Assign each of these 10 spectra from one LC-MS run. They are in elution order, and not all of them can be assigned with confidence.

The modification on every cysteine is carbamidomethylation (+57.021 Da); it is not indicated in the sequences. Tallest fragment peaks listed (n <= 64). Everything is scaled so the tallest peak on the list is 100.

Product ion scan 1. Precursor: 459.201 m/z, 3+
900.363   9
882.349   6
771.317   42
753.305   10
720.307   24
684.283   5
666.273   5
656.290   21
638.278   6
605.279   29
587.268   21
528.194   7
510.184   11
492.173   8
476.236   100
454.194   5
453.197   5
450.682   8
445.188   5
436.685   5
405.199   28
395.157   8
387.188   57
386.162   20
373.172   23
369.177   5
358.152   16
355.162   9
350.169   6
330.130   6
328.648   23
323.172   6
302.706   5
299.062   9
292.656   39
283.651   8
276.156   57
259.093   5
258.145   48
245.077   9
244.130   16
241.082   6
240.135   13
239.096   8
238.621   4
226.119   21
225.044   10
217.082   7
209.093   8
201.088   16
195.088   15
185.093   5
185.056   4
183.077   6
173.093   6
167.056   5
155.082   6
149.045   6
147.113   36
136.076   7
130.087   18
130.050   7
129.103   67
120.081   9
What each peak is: y1-H2O (129.10), y1-NH3 (130.09), y1 (147.11), int(EA-CO) (173.09), int(EA-H2O) (183.08), int(S(-h2o)D) (185.06), int(EA) (201.09), int(DE-CO) (217.08), b2-H2O (226.12), y4++ (238.62), int(EE-H2O) (241.08), b2 (244.13), int(DE) (245.08), y2-H2O (258.15), int(EE) (259.09), y2 (276.16), b6++ (328.65), int(EAE) (330.13), b3-H2O (355.16), b3 (373.17), b7++ (386.16), y3-H2O (387.19), y3 (405.20), b8++ (450.68), precursor-H2O+++ (453.20), y4 (476.24), y5-H2O (587.27), y5 (605.28), b6-H2O (638.28), b6 (656.29), y6 (720.31), b7-H2O (753.31), b7 (771.32), b8-H2O (882.35), b8 (900.36)
Best hit: DKEVS(-h2o)DDEAEEK - 0.80; alternatively DKEVSD(-h2o)DEAEEK - 0.05
Localization is not certain.
Taxon: Homo sapiens

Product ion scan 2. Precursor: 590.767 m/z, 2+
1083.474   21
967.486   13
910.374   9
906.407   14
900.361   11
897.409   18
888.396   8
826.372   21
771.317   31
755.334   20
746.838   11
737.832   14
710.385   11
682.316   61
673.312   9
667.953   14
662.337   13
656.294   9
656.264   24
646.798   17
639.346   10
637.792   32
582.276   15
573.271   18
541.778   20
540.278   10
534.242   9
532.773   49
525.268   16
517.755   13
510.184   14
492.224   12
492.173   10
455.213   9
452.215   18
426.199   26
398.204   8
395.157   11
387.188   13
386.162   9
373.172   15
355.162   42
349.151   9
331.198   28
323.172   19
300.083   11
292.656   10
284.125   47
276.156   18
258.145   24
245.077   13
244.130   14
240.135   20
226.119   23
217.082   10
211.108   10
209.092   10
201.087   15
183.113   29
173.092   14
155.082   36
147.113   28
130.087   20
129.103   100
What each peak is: y1-H2O (129.10), y1-NH3 (130.09), y1 (147.11), b2 (155.08), int(VAS-H2O) (240.14), int(VAS) (258.15), b3 (284.13), y3 (331.20), b4 (355.16), a5 (398.20), b5 (426.20), b6 (525.27), precursor-H3PO4++ (541.78), y6 (656.26), y7 (755.33), y8 (826.37), y9 (897.41), y11 (1083.47)
Best hit: PGEAAVASS(ph)PSK - 0.85; alternatively PGEAAVAS(ph)SPSK - 0.15
Localization is not certain.
PTMs: phosphorylation on S9; Intensity explained: 42%; Taxon: Homo sapiens; Order taken from the database: A7-S9, P10-S11

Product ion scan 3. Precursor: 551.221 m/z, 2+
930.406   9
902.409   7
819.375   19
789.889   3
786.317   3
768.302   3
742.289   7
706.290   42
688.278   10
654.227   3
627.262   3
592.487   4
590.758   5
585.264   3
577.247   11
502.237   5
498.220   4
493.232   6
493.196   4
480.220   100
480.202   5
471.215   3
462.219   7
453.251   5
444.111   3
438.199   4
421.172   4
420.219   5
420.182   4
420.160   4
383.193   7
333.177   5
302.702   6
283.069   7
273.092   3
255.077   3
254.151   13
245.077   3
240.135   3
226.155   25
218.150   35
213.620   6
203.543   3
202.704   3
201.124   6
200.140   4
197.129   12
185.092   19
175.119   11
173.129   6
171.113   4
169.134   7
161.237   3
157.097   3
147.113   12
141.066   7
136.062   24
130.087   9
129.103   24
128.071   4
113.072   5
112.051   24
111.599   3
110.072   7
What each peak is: y1-H2O (129.10), y1-NH3 (130.09), y1 (147.11), b2-H3PO4 (185.09), y2-H2O (200.14), y2-NH3 (201.12), y2 (218.15), a2 (255.08), b2 (283.07), y3 (333.18), y4 (462.22), precursor-H3PO4++ (502.24), y5 (577.25), y6-H2O (688.28), y6 (706.29), b7-H3PO4 (786.32), y7 (819.38), y8-H3PO4 (902.41)
Best hit: TT(ph)IEDEDAK - 0.55; alternatively T(ph)TIEDEDAK - 0.40
Localization is not certain.
Taxon: Homo sapiens

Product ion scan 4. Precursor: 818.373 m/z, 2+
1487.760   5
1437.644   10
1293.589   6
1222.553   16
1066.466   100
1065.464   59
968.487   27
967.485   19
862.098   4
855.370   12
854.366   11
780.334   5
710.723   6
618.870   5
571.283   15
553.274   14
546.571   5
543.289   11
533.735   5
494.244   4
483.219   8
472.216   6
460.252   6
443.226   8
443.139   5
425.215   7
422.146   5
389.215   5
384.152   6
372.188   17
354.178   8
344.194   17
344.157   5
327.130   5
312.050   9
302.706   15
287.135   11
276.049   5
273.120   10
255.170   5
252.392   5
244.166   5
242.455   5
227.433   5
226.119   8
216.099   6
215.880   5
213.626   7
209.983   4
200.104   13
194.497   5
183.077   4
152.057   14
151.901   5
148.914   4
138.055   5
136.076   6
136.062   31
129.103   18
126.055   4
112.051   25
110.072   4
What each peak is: y1-H2O (129.10), b2-NH3 (183.08), b2 (200.10), int(SGA) (216.10), y2 (244.17), int(QSG) (273.12), b3 (287.14), b4-NH3 (327.13), b4 (344.16), b6 (472.22), a7 (543.29), b7-H2O (553.27), b7 (571.28), y8 (854.37), y8 isotope (855.37), y10-H3PO4 (967.49), y10 (1065.46)
Best hit: AQSGAGVPNPSTSAS(ph)PK - 0.55; alternatively AQSGAGVPNPSTS(ph)ASPK - 0.15; alternatively AQSGAGVPNPS(ph)TSASPK - 0.10; alternatively AQSGAGVPNPST(ph)SASPK - 0.05
Localization is not certain.
Taxon: Homo sapiens

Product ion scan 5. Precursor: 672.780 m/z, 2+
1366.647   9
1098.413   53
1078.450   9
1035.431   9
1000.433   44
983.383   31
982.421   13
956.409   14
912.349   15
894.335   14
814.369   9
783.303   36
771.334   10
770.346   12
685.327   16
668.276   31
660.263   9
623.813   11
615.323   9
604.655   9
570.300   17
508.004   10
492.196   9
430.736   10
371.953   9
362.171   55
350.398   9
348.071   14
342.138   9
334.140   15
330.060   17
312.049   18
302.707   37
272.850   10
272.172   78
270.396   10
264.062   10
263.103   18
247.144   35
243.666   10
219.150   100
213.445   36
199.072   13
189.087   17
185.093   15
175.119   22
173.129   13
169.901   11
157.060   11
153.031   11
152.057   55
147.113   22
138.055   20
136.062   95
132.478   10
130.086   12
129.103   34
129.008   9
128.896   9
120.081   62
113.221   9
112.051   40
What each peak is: Imm-F (120.08), y1 (175.12), a2 (219.15), b2 (247.14), int(FD) (263.10), y2 (272.17), int(FDA) (334.14), b3 (362.17), y9++ (492.20), y6-H3PO4 (570.30), y6 (668.28), y7-H3PO4 (685.33), y7 (783.30), y8-H3PO4 (814.37), y8-H2O (894.34), y8 (912.35), y9 (983.38), y10-H3PO4 (1000.43), y10 (1098.41)
Best hit: VFDAEDGATS(ph)PR - 0.95; alternatively VFDAEDGAT(ph)SPR - 0.05
Localization is not certain.
PTMs: phosphorylation on S10; Intensity explained: 48%; Taxon: Homo sapiens; Order taken from the database: V1-F2, G7-S10

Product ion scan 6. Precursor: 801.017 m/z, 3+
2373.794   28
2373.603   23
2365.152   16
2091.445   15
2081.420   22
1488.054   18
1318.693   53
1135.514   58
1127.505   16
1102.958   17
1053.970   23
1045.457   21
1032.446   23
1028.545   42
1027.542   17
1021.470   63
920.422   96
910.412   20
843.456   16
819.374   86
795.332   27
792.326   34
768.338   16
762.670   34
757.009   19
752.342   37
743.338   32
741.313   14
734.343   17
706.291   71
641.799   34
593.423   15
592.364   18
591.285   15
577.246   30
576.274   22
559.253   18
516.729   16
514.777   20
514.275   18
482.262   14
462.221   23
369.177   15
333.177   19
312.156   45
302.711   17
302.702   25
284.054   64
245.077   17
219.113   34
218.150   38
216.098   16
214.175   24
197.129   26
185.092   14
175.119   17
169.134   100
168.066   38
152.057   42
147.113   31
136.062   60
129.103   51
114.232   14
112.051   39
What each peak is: y1-H2O (129.10), y1 (147.11), a2 (169.13), b2 (197.13), int(NT) (216.10), y2 (218.15), int(ED) (245.08), b3 (312.16), y3 (333.18), b4 (369.18), y4 (462.22), b5 (482.26), y10-H2O++ (559.25), y5 (577.25), b13-H3PO4++ (641.80), y6 (706.29), b14++ (741.31), y7 (819.37), y8 (920.42), y9 (1021.47), y20-H3PO4++ (1053.97), y20++ (1102.96), y10 (1135.51)
Best hit: PVDGIKES(ph)SDSANTTIEDEDAK - 0.45; alternatively PVDGIKESS(ph)DSANTTIEDEDAK - 0.35; alternatively PVDGIKESSDS(ph)ANTTIEDEDAK - 0.15
Localization is not certain.
Taxon: Homo sapiens

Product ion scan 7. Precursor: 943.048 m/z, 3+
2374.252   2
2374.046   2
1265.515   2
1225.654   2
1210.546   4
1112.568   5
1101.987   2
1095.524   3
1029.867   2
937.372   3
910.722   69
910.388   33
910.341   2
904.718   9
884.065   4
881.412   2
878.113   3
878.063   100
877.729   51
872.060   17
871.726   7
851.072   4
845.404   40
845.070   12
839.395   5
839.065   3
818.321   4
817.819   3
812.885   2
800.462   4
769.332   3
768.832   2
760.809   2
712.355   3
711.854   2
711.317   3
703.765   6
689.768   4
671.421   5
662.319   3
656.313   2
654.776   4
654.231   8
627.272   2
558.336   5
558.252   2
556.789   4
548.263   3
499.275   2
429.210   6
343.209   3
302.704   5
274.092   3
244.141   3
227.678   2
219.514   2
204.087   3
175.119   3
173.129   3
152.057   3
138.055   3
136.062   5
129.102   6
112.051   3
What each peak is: y1 (175.12), y2-H3PO4 (244.14), y3-H3PO4 (343.21), b4 (429.21), y9-H3PO4++ (548.26), b5 (558.25), y5-H3PO4 (558.34), b6-H3PO4 (627.27), b11++ (654.23), y5 (656.31), y11-H3PO4++ (662.32), y6-H3PO4 (671.42), b12++ (703.77), y12-H3PO4++ (711.85), y12-H3PO4++ isotope (712.36), b14-H3PO4++ (768.83), b14-H3PO4++ isotope (769.33), y7-H3PO4 (800.46), y14-H3PO4++ (812.89), b14++ (817.82), b14++ isotope (818.32), y7-NH3 (881.41), precursor-H3PO4+++ (910.39), precursor-H3PO4+++ isotope (910.72), precursor-NH3+++ (937.37), b17++ (1029.87), y9-H3PO4 (1095.52), y10-H3PO4 (1210.55), y21-H3PO4++ (1265.52)
Best hit: KANDES(ph)NEHSDVIDS(ph)QELSKVS(ph)R - 0.90
PTMs: phosphorylation on S6, phosphorylation on S15 and phosphorylation on S22; Intensity explained: 37%; Taxon: Homo sapiens; Order taken from the database: K1-D4, S6-D11, I13-D14, S15-E17, S19-S22

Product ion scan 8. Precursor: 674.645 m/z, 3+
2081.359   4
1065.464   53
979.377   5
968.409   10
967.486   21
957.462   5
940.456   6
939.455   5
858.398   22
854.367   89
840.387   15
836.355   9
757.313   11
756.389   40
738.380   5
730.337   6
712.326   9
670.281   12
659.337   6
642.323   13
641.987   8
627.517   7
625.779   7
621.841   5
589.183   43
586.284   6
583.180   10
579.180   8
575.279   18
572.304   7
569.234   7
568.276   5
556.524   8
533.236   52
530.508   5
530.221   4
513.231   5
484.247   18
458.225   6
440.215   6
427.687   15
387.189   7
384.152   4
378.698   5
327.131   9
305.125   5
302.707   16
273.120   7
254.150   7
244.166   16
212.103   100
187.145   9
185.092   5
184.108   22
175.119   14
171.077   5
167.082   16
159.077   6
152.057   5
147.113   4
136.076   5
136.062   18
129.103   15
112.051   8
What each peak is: y1-H2O (129.10), y1 (147.11), b2 (159.08), int(PS-H2O) (167.08), int(PN-CO) (184.11), int(PS) (185.09), int(PN) (212.10), y2 (244.17), b3-H2O (254.15), int(QSG) (273.12), y6-NH3++ (327.13), y8-H3PO4++ (378.70), b4 (387.19), y8++ (427.69), b5-H2O (440.22), b5 (458.23), y10-H3PO4++ (484.25), y10++ (533.24), b6-H2O (568.28), y5 (569.23), y6-H3PO4 (572.30), b6 (586.28), precursor-H3PO4+++ (641.99), precursor-H3PO4+++ isotope (642.32), y7-H3PO4 (659.34), y6 (670.28), b8-H2O (712.33), b8 (730.34), y8-H3PO4 (756.39), y7 (757.31), y8-H2O (836.36), b10-H2O (840.39), y8 (854.37), b10 (858.40), b11-H2O (939.46), b11 (957.46), y10-H3PO4 (967.49), y9 (968.41), y10 (1065.46)
Best hit: ASIDAQSGAGVPNPSTSAS(ph)PK - 0.90; alternatively ASIDAQSGAGVPNPSTS(ph)ASPK - 0.05
Localization is not certain.
PTMs: phosphorylation on S19; Intensity explained: 75%; Taxon: Homo sapiens; Order taken from the database: A1-S2, I3-D4, S7-G8, A9-G10, S17-S19

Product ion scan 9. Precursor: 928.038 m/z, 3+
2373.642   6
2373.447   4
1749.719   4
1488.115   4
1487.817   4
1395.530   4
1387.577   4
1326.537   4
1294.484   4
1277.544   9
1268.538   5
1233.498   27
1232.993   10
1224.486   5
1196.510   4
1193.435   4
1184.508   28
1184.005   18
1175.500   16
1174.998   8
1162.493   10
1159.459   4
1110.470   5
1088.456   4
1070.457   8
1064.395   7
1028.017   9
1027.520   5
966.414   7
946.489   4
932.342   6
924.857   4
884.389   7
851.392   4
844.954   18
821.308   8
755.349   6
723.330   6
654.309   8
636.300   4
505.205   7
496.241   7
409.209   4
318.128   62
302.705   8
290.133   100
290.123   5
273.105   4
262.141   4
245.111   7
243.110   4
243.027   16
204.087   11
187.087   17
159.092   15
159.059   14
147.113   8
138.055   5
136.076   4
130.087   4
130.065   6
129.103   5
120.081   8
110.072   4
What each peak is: Imm-H (110.07), Imm-F (120.08), y1-H2O (129.10), y1-NH3 (130.09), y1 (147.11), Imm-W (159.09), int(NQ) (243.11), y2-NH3 (245.11), y2 (262.14), a2 (290.13), b2 (318.13), y3 (409.21), y4 (496.24), int(FDNQ) (505.21), y6-H2O (636.30), y6 (654.31), y7-H3PO4 (723.33), y7 (821.31), y8-H3PO4 (851.39), y8-NH3 (932.34), y9-H3PO4 (966.41), y9 (1064.40), y20-H3PO4++ (1110.47), y20++ (1159.46), y21-H3PO4++ (1184.01), y21-H3PO4++ isotope (1184.51), y10 (1193.44), y11-H3PO4 (1196.51), y21-NH3++ (1224.49), y21++ (1232.99), y21++ isotope (1233.50), y11 (1294.48), b11 (1387.58), y12 (1395.53), y16-H3PO4 (1749.72)
Best hit: MWFDNQIHEADTTEDQS(ph)GTSFDK - 0.95
PTMs: phosphorylation on S17; Intensity explained: 65%; Taxon: Homo sapiens; Order taken from the database: M1-W2, D4-D11, D15-Q16, G18-T19

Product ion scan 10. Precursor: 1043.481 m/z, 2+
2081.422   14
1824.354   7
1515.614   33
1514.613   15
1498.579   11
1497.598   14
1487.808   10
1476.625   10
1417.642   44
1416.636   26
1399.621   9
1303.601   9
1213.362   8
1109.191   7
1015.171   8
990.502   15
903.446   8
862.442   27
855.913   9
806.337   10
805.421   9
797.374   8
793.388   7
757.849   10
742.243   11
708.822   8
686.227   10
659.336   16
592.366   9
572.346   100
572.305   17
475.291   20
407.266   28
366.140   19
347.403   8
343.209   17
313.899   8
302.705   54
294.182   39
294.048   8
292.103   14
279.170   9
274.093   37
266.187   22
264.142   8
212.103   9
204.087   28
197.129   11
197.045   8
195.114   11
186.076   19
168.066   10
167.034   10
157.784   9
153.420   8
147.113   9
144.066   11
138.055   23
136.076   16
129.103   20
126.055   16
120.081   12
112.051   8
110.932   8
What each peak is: Imm-F (120.08), y2 (279.17), int(PPV) (294.18), int(PPVL) (407.27), y4 (475.29), b5 (572.31), y5 (572.35), b6 (659.34), b14-H3PO4++ (708.82), b15++ (806.34), b14-H3PO4 (1416.64), b14-H3PO4 isotope (1417.64), b14-NH3 (1497.60), b14 (1514.61)
Best hit: KNVTESPSFS(ph)AGDNPPVLF - 0.80; alternatively KNVTESPS(ph)FSAGDNPPVLF - 0.10
Localization is not certain.
Taxon: Homo sapiens

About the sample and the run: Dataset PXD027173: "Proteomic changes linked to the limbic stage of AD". The sample was taken from Homo sapiens. Postmortem brain regions affected in the limbic stage of Alzheimer's disease (Braak III-IV) were compared with control brains by global proteomics, acetylation stoichiometry and phosphoproteomics. The regions are total hippocampus, CA1, entorhinal cortex and perirhinal cortex. Only 7 runs are deposited here, all from Alzheimer's disease tissue, mostly phosphoproteome runs. Sample details: material: brain tissue, hippocampal formation; clinical group: Alzheimer's disease (Braak stage III-IV); extract: Fe(III)-IMAC phosphopeptide enrichment. Protease used: trypsin. MS/MS on Q Exactive HF, fragmentation by HCD.